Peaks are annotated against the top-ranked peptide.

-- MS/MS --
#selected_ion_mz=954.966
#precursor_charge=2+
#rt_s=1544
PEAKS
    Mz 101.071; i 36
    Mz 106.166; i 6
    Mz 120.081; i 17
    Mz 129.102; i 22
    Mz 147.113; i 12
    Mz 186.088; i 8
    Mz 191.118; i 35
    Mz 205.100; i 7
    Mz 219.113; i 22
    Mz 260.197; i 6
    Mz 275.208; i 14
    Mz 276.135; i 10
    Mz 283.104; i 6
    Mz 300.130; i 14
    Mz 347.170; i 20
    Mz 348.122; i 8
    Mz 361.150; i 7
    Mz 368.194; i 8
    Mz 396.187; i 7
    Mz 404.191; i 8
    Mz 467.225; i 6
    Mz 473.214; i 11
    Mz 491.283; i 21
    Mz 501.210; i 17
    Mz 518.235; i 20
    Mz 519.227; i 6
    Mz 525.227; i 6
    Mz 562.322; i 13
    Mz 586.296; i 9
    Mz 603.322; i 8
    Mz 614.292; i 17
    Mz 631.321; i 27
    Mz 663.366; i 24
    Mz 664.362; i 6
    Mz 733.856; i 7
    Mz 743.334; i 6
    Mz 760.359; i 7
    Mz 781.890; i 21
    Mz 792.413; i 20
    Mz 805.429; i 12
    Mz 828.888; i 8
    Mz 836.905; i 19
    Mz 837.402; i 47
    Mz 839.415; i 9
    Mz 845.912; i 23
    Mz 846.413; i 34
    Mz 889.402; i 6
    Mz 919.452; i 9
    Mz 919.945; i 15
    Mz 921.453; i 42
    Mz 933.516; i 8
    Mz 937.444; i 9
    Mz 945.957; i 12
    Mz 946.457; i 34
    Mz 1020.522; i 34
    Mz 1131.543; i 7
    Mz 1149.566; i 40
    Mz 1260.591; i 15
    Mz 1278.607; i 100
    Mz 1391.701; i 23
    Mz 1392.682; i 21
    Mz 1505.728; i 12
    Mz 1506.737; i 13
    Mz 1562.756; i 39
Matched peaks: 1278.607 is y11, 837.402 is y15-NH3++, 921.453 is y8, 1149.566 is y10, 1562.756 is y14, 101.071 is imm Q, 191.118 is a2, 1020.522 is y9, 946.457 is precursor-NH3++, 846.413 is y15++ iso1, 631.321 is b6, 663.366 is y6, 1391.701 is y12, 845.912 is y15++, 129.102 is y1-H2O, 219.113 is b2, 781.890 is y14++, 491.283 is y4, 518.235 is b5, 347.170 is b3, 792.413 is y7, 836.905 is y15-H2O++, 501.210 is b5-NH3, 120.081 is imm F, 614.292 is b6-NH3, 1260.591 is y11-H2O, 919.945 is y16++ iso1, 275.208 is y2, 300.130 is int QGN, 1506.737 is y13 iso1, 562.322 is y5, 147.113 is y1, 1505.728 is y13, 945.957 is precursor-H2O++, 276.135 is int FQ, 919.452 is y16++, 404.191 is b4, 186.088 is int QG, 603.322 is a6, 1131.543 is y10-H2O, 760.359 is b7, 889.402 is b8, 743.334 is b7-NH3
Top hit: AFQGNIEEVEETASEKK
Confidence: near certain
PTMs: none; Chemical formula: C81H129N21O32; Matched intensity: 84%; Bonds covered: 15 of 16; Protein's organism: Cellulophaga lytica; Order not shown by the fragments: S14-E15

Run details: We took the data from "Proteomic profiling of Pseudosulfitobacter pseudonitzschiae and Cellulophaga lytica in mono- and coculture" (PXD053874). Organisms in this study: Cellulophaga lytica and Pseudosulfitobacter pseudonitzschiae. Experimental condition: material: cells from agar colonies; medium: RMAR agar (1.2% agar). Protease used: trypsin. How were the spectra acquired? On Orbitrap Exploris 480, using HCD.